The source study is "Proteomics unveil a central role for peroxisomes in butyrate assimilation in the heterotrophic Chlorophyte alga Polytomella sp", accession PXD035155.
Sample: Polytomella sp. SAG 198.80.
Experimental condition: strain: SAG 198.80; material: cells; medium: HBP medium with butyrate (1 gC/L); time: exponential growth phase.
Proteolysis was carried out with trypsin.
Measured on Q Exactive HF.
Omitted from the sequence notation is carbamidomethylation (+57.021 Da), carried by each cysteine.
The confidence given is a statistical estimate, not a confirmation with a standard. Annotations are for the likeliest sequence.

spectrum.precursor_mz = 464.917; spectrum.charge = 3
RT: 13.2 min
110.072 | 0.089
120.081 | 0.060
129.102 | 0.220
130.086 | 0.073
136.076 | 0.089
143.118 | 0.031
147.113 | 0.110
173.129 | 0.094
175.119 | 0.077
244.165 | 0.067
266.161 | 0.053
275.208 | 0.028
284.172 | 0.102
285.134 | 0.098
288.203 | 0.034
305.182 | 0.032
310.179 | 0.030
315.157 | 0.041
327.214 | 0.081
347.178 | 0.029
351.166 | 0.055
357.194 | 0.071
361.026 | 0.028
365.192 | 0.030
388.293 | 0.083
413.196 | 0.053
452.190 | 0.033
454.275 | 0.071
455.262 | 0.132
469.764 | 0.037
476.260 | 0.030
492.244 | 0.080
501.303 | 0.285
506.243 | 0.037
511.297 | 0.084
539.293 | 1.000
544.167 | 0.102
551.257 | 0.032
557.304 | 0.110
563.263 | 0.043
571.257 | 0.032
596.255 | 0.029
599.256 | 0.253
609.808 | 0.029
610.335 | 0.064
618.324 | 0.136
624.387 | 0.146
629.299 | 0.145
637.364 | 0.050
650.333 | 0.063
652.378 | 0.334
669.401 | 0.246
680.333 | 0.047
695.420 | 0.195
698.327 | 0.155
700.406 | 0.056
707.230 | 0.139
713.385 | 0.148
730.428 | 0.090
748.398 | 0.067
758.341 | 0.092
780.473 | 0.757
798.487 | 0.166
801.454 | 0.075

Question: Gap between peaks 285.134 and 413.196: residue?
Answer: The step is 128.062; glutamine (Q) has residue mass 128.059 and matches it.

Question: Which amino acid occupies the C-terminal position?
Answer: Lysine [K].

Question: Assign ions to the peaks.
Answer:
y1 +K: 147.11
y2 +H: 284.17
y4 +NL: 511.30
y5 +L: 624.39
y6 +A: 695.42
b2 +FH: 285.13
b3 +Q: 413.20
b5 +GE: 599.26
b6 +V: 698.33
y1-H2O: 129.10
y1-NH3: 130.09
y2-H2O: 266.16
Imm-H: 110.07
Imm-F: 120.08

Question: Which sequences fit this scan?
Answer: FHQGEVALNLHK - confident, 99%

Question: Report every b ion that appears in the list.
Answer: b2, b3, b5 and b6.

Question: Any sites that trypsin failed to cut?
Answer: Zero.

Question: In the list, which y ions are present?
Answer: y1, y2, y4, y5 and y6.

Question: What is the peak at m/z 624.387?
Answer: The peak at m/z 624.387 is assigned to y5, which represents the last 5 residues (LNLHK), charge 1+.